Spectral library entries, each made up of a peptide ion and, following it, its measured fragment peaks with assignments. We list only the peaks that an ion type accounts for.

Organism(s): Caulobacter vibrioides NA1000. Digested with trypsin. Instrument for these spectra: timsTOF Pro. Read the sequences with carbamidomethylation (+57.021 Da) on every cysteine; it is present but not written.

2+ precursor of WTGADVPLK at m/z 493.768
288.132 5 b2
339.240 5 y3-H2O
456.316 20 y4
571.336 11 y5
630.286 6 b6
642.379 13 y6
681.388 6 y7-H2O
699.401 56 y7
800.448 100 y8
Certainty: near certain

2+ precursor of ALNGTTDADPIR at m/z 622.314
299.171 9 b3
356.193 9 b4
385.255 49 y3
429.243 10 a5
436.216 7 y8-NH3++
457.233 8 b5
541.264 7 b6-NH3
571.315 10 y5
578.289 8 y11-NH3++
686.342 11 y6
787.393 78 y7
859.375 13 b9
888.453 12 y8
945.461 100 y9
1041.499 62 y10-H2O
1042.485 16 y10-NH3
1059.504 69 y10
Certainty: near certain

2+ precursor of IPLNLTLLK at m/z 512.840
211.142 4 b2
260.192 3 y2
325.185 3 int PLN
407.770 4 y7++
438.265 19 b4
441.304 2 int LTLL
447.781 3 y8-NH3++
474.324 6 y4
504.317 2 p-NH3++
587.418 1 y5
624.406 3 a6
634.391 6 b6-H2O
635.372 2 b6-NH3
652.406 14 b6
684.430 2 y6-NH3
701.450 17 y6
765.491 1 b7
814.534 18 y7
911.593 100 y8
Certainty: near certain

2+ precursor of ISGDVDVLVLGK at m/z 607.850
260.085 18 int SGD
317.215 47 y3
355.157 7 b4-H2O
373.167 25 b4
416.286 17 y4
429.193 8 int DVDV
529.371 14 y5
569.261 10 b6-H2O
598.847 18 p-H2O++
628.446 11 y6
686.335 35 b7
743.460 85 y7
781.398 8 b8-H2O
799.409 9 b8
842.527 19 y8
957.553 17 y9
1011.570 9 b10
1014.583 100 y10
1101.611 86 y11
1214.693 79 p
Certainty: near certain

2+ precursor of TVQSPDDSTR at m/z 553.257
328.110 3 int PDD
329.180 4 b3
363.197 7 y3
380.163 6 y7-H2O++
444.195 45 y8-H2O++
444.680 2 y8-NH3++
478.223 14 y4
690.302 100 y6
777.331 77 y7
887.372 15 y8-H2O
905.394 55 y8
Certainty: near certain